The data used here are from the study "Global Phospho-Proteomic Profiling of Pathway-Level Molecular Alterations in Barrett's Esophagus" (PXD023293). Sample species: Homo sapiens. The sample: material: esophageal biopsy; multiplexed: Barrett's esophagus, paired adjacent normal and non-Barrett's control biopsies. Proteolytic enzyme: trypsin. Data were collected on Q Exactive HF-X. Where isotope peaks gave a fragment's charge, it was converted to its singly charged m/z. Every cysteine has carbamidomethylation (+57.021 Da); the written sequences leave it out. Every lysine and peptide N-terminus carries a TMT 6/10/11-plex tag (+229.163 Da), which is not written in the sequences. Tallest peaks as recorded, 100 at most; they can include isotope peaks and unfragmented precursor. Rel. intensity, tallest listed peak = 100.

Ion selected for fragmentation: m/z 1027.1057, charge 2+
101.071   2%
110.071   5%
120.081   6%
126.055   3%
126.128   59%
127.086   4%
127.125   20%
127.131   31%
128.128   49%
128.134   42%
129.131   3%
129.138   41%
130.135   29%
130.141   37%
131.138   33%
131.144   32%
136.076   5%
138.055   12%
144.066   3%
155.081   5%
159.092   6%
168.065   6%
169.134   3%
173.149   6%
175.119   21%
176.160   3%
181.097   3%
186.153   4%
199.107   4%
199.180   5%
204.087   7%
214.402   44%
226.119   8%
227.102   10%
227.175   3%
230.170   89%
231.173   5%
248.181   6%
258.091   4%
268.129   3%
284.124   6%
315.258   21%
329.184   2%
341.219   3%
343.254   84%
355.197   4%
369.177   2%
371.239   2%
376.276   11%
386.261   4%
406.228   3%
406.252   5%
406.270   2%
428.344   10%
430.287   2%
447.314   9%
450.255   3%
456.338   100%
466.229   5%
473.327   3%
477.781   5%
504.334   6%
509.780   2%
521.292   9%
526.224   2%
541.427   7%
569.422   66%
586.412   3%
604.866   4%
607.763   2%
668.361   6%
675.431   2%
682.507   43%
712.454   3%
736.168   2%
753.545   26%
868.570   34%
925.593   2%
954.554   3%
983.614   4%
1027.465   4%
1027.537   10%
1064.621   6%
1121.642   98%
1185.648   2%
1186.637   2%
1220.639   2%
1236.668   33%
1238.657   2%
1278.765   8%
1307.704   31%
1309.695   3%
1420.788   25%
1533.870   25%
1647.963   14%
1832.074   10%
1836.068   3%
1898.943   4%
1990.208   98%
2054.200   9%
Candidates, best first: {"LIILAN[Deamidated]GGPQALVQIM[Oxidation]R": 0.98}
Precursor error: +0.0 ppm | Share of listed intensity explained: 71% | Cleavages seen: 9 of 16 | From protein: Junction plakoglobin (JUP, P14923) | Protein positions: 304-320 | Organism: Homo sapiens | Stretches of unproven order: G8-A11, L12-M16
Assignments: 456.338 b2; 1121.642 y11-CH4SO; 230.170 intact tag; 343.254 b1; 569.422 b3; 126.128 reporter ion; 128.128 reporter ion; 682.507 b4; 128.134 reporter ion; 129.138 reporter ion; 130.141 reporter ion; 868.570 b6; 131.138 reporter ion; 1236.668 y12-CH4SO; 131.144 reporter ion; 127.131 reporter ion; 1307.704 y13-CH4SO; 130.135 reporter ion; 753.545 b5; 1420.788 y14-CH4SO; 1533.870 y15-CH4SO; 315.258 a1; 175.119 y1; 127.125 reporter ion; 428.344 a2; 1278.765 b11; 541.427 a3; 1064.621 y10-CH4SO; 231.173 intact tag M+1; 129.131 reporter ion; 341.219 internal LVQ; 1185.648 y11; 101.071 imm. Q; 371.239 y3-CH4SO; 925.593 b7